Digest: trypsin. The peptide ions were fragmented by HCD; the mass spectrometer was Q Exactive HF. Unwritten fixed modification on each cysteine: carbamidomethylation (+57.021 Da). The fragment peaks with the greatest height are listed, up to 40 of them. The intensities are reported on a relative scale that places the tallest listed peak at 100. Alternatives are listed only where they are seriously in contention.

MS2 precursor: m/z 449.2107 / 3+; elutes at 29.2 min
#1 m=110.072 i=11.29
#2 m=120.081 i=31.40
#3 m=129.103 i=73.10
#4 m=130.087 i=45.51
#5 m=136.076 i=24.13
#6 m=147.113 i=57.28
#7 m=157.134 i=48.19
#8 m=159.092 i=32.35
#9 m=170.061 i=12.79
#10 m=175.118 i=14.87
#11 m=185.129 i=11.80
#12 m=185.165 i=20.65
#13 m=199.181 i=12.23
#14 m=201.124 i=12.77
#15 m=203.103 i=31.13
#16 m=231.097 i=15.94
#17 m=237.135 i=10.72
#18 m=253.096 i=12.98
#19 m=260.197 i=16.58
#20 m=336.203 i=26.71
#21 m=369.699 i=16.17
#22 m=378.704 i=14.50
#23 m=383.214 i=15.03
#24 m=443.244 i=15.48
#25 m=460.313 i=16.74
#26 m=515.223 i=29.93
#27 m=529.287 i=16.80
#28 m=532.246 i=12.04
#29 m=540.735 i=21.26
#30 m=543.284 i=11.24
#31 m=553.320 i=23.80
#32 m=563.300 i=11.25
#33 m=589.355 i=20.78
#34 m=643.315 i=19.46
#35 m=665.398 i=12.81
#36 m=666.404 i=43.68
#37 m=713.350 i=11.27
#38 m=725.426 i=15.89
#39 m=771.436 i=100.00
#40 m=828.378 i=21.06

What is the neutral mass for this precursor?
Using (m/z − 1.00728) × 3, the mass is 1344.610 Da.

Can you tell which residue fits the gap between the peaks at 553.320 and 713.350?
They sit 160.030 apart, and that matches cysteine (C) with carbamidomethylation (residue mass 160.031).

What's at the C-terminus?
Arginine, symbol R.

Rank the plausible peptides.
AIWM[Oxidation]DCGIHAR (prob. 0.99)

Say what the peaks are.
- 175.12: y1
- 383.21: y3
- 553.32: y5
- 713.35: y6
- 828.38: y7
- 185.13: b2
- 157.13: a2
- 110.07: Imm-H
- 159.09: Imm-W
Probably co-isolated: DRQDKLESLIK, charge 3, m/z 448.92; its peaks: y1 147.11, y2 260.20, y4 460.31, b4 515.22, y5 589.36, b5 643.32